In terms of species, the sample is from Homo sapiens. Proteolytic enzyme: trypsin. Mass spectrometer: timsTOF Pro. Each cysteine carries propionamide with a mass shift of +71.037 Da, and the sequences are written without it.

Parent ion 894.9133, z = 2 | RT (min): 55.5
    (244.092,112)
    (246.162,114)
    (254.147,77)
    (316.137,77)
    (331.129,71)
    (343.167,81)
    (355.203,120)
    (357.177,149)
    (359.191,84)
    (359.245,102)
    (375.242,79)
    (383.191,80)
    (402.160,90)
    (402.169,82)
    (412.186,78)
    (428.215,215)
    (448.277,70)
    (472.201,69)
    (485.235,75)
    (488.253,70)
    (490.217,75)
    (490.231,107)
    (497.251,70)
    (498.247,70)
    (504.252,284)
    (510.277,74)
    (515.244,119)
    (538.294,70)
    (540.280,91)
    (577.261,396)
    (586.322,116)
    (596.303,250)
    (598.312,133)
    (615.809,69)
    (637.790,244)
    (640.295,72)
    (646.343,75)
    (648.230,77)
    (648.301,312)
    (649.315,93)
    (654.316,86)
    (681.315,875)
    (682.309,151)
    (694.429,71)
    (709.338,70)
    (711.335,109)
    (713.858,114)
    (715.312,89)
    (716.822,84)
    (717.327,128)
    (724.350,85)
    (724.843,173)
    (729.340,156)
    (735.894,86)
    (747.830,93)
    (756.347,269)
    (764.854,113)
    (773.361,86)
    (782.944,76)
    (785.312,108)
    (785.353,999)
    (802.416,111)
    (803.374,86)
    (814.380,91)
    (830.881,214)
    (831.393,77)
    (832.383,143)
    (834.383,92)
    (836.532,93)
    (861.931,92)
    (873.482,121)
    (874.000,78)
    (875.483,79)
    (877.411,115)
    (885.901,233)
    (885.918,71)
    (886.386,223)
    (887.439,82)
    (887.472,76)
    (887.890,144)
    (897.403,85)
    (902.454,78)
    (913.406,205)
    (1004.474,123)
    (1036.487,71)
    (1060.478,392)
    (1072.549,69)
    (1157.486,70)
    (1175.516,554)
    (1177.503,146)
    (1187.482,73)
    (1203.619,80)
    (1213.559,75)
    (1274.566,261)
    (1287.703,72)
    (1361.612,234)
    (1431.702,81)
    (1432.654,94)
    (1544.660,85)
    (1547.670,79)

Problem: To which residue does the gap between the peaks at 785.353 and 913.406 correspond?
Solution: Taking the difference yields 128.053, in agreement with glutamine (Q), residue mass 128.059.

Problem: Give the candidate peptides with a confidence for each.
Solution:
1. GADLASVDFQHASEDAR | 99%

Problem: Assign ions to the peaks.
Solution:
y_7 785.35
y_12^2 681.32
y_10 1175.52
y_5 577.26
y_9 1060.48
y_6 648.30
y_11 1274.57
b_7-18 596.30
y_11^2 637.79
y_12 1361.61
parent-18^2 885.90
parent-17^2 886.39
b_5 428.22
y_15^2 830.88
y_8 913.41
b_8 729.34
b_4 357.18
y_13^2 iso1 717.33
b_10 1004.47
b_6 515.24
y_14-17^2 764.85
b_3 244.09
b_8-18 711.34
y_4 490.23
y_13 1432.65
y_14^2 773.36
y_13^2 716.82
y_3-18 343.17
y_10-18 1157.49